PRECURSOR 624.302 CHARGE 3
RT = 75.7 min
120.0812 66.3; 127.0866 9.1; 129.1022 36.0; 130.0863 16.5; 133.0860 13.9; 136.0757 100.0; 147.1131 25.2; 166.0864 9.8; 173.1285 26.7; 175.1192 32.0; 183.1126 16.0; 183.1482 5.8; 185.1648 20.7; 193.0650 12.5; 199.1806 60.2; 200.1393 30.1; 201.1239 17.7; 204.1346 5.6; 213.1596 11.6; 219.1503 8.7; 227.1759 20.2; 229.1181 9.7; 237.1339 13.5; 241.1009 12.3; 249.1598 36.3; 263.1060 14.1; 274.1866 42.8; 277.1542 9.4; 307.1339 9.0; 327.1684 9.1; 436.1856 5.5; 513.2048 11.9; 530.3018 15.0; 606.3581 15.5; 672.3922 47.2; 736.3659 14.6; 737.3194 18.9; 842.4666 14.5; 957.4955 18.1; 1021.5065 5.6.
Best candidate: HDQDQLLDGISM[+15.9949]LDVR (90%)
Formula: C77H127N23O29S
Matched intensity: 15%
Cleavages seen: 5 of 15
Protein match: TRPM8 channel-associated factor 2 (Tcaf2, Q921K8)
Residues: 215-230
Fragment assignments: y1 (175.1192), y2 (274.1866), y6 (736.3659), b6 (737.3194), y9-CH4SO (957.4955), y9 (1021.5065)

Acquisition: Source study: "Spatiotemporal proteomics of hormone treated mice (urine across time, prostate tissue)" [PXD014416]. organism=Mus musculus. The proteins had been digested by trypsin. Note that the data were acquired on Q Exactive with HCD fragmentation.